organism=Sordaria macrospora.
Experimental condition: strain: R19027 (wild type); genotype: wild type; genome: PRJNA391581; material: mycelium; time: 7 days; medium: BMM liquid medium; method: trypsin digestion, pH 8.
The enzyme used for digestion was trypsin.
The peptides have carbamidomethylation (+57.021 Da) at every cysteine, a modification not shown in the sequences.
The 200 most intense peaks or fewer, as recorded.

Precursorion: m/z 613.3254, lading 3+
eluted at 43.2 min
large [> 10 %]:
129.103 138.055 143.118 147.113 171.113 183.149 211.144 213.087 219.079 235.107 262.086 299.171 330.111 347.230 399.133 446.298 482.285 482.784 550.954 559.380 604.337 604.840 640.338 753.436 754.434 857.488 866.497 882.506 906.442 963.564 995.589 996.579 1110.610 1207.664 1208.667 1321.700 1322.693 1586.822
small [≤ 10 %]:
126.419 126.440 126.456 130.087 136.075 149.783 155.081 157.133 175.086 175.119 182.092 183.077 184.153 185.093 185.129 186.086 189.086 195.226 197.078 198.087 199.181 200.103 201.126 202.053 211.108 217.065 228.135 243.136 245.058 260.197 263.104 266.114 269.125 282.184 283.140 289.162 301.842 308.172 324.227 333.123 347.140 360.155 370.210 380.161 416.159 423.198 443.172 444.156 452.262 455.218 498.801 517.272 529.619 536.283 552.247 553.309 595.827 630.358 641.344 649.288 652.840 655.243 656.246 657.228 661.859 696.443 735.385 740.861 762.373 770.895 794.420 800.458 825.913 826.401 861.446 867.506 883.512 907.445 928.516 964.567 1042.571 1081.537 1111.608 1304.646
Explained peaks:
  147.113 y1
  260.197 y2
  347.230 y3
  446.298 y4
  559.380 y5
  696.443 y6
  882.506 y8
  995.589 y9
  1110.610 y10
  1207.664 y11
  604.337 y11++
  1321.700 y12
  171.113 b2
  299.171 b3
  370.210 b4
  129.103 y1-H2O
  130.087 y1-NH3
  595.827 y11-NH3++
  652.840 y12-NH3++
  825.913 y15-NH3++
  143.118 a2
  308.172 internal GHI
  333.123 internal AM[Oxidation]N
  347.140 internal QAM[Oxidation]
  883.512 y8 isotope
  1111.608 y10 isotope
  1208.667 y11 isotope
  1322.693 y12 isotope
Peptide call: AVQAM[Oxidation]NPDLEGHIVSLK 90%
Mods: oxidation on M5
Chemical formula: C79H132N22O26S
Calculated mass: 1836.9404 Da
Precursor error: +7.6 ppm
Intensity explained: 41%
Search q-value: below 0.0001
Protein match: Ubiquitin-activating enzyme E1 1 (SMACR_01774, A0A8S9A3E3)
Location: 510-526
Taxon: Sordaria macrospora
Observed mass: 1836.954 Da
Looks chimeric with: DFPIISTPHAK (2+), giving b2 263.104, b3 360.155, y4 452.262, y5 553.309, y6 640.338, y9 963.564